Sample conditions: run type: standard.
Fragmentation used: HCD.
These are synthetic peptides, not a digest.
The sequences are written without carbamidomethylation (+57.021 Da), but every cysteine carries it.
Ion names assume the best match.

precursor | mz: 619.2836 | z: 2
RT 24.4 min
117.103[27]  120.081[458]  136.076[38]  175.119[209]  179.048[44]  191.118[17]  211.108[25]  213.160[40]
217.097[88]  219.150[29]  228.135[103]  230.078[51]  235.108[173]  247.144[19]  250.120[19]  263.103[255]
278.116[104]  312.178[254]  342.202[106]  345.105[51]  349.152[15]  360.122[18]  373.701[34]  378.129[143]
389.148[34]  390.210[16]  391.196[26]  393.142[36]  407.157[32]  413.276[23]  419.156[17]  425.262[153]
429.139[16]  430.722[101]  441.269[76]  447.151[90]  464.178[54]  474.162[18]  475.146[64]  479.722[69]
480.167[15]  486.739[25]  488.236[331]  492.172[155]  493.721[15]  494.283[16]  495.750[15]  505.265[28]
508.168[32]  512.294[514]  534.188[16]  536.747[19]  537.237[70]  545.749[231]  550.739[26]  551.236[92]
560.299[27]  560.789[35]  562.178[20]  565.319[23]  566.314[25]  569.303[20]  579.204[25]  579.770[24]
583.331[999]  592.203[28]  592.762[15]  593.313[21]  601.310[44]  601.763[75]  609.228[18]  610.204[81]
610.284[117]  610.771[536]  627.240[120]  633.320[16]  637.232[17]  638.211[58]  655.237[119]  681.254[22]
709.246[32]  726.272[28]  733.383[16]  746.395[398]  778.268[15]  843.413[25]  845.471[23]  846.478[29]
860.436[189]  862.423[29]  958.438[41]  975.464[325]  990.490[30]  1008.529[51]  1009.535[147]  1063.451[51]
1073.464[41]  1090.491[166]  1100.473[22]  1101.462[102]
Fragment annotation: immonium F 120.081 | immonium Y 136.076 | y1 175.119 | int(DN) 230.078 | a2 235.108 | b2 263.103 | y2 312.178 | int(DDN) 345.105 | int(NYA) 349.152 | b3-H2O 360.122 | y6++ 373.701 | b3 378.129 | int(DNY) 393.142 | y3 425.262 | y7++ 430.722 | a4 464.178 | b4-H2O 474.162 | b4-NH3 475.146 | y8-NH3++ 479.722 | y8++ 488.236 | b4 492.172 | y4-H2O 494.283 | int(DDNY) 508.168 | y4 512.294 | y9-H2O++ 536.747 | y9-NH3++ 537.237 | y9++ 545.749 | y5-H2O 565.319 | y5 583.331 | p-H2O++ 610.284 | p-NH3++ 610.771 | a5 627.240 | b5-NH3 638.211 | b5 655.237 | b6-NH3 709.246 | b6 726.272 | y6 746.395 | y7-NH3 843.413 | y7 860.436 | y8-NH3 958.438 | y8 975.464 | b9 1063.451 | y9-NH3 1073.464 | y9 1090.491
Putative peptide: FDDNYASLHR (confidence 99%)
Chemical formula: C54H76N16O18 | Error: +0.2 ppm | Measured neutral mass: 1236.553 Da | Order taken from the database: none
Probable co-eluting peptide: FVQETELSQR (2+, m/z 618.81): b2 247.144 | y3 390.210 | y6 733.383 | y7 862.423 | y8 990.490